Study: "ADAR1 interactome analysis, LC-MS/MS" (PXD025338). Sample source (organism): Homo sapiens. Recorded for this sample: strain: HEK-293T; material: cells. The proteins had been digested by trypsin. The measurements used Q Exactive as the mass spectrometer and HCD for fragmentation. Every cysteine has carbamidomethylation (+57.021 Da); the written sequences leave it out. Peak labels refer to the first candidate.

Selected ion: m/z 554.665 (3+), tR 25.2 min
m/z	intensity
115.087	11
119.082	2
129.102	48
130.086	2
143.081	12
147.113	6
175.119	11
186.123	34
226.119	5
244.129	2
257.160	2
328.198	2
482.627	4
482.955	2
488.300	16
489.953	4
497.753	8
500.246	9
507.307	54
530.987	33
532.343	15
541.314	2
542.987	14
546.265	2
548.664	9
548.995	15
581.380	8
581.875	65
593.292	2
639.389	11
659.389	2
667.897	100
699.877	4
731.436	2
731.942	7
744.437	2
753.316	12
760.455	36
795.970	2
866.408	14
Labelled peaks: 175.119 [y1], 581.380 [y5], 532.343 [y9 2+], 581.875 [y10 2+], 639.389 [y11 2+], 667.897 [y12 2+], 731.942 [y13 2+], 488.300 [y13 3+], 760.455 [y14 2+], 507.307 [y14 3+], 795.970 [y15 2+], 530.987 [y15 3+], 143.081 [b2], 328.198 [b4], 500.246 [b6], 541.314 [b11 2+], 744.437 [b15 2+], 659.389 [y12-NH3 2+], 115.087 [a2], 548.664 [p-H2O 3+], 548.995 [p-NH3 3+], 186.123 [internal GK], 257.160 [internal AGK]
Suggested sequence: AAGKGDVPTKRPPVLR, probability 0.99
Explained intensity: 77%
Bond coverage: 9 of 15
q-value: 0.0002
Measured neutral mass: 1660.973 Da